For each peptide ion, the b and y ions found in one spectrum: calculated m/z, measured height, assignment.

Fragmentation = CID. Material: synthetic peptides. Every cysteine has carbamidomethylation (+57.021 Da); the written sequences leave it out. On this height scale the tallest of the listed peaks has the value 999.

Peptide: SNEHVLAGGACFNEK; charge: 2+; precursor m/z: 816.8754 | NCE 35
<peaks>
276.155(10) y2
331.125(10) b3
390.198(40) y3
404.701(30) b8^2
433.212(20) b9^2
441.692(10) y8^2
468.184(180) b4
477.211(10) y9^2
533.753(10) y10^2
537.267(60) y4
548.746(50) b11^2
567.252(500) b5
583.287(20) y11^2
622.280(40) b12^2
651.817(360) y12^2
679.301(30) b13^2
680.336(360) b6
697.297(100) y5
716.338(80) y13^2
743.823(60) b14^2
751.373(470) b7
768.334(70) y6
773.359(70) y14^2
808.395(430) b8
825.356(110) y7
865.416(70) b9
882.377(729) y8
936.453(120) b10
953.415(669) y9
1066.499(999) y10
1096.484(60) b11
1165.567(260) y11
1243.552(60) b12
1302.626(40) y12
1357.595(50) b13
1486.638(50) b14
</peaks>

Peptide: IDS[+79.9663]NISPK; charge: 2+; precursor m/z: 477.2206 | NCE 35
<peaks>
147.113(40) y1
229.118(300) b2
244.166(430) y2
279.666(10) y5^2
331.198(999) y3
396.117(70) b3
420.679(20) y7^2
444.282(90) y4
510.160(50) b4
558.325(150) y5
623.244(100) b5
710.276(60) b6
725.323(450) y6
840.350(440) y7
</peaks>

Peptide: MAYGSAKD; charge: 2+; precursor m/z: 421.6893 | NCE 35
<peaks>
134.045(50) y1
203.085(380) b2
262.140(20) y2
320.650(140) y6^2
333.177(40) y3
355.171(160) b7^2
356.169(40) y7^2
366.148(190) b3
477.230(350) y5
510.202(30) b5
581.239(60) b6
640.294(999) y6
709.334(150) b7
711.331(290) y7
</peaks>

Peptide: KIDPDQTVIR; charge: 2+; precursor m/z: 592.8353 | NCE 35
<peaks>
242.186(30) b2
288.203(10) y2
357.213(370) b3
414.732(60) y7^2
472.246(20) y8^2
488.319(30) y4
569.293(100) b5
616.378(190) y5
731.405(20) y6
828.457(999) y7
897.468(20) b8
943.484(440) y8
1010.552(30) b9
1056.568(210) y9
</peaks>

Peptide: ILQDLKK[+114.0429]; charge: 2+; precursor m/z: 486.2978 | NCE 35
<peaks>
227.175(370) b2
261.156(130) y1
355.234(50) b3
356.224(300) b6^2
373.214(190) y5^2
389.251(50) y2
429.756(539) y6^2
470.261(120) b4
502.335(40) y3
583.345(30) b5
617.362(200) y4
711.440(160) b6
745.420(999) y5
858.504(130) y6
</peaks>

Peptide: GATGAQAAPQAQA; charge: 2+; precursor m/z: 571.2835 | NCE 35
<peaks>
218.114(141) y2
289.151(253) y3
417.209(211) y4
514.262(14) y5
557.268(14) b7
656.336(28) y7
725.358(450) b9
853.416(999) b10
855.432(28) y9
924.453(479) b11
</peaks>

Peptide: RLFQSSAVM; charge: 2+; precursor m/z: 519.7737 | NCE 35
<peaks>
150.058(50) y1
249.127(90) y2
270.192(20) b2
395.714(150) b7^2
407.196(20) y4
417.261(20) b3
445.248(999) b8^2
494.228(30) y5
545.319(40) b4
622.286(10) y6
632.352(20) b5
719.383(30) b6
769.355(150) y7
790.421(390) b7
889.489(460) b8
</peaks>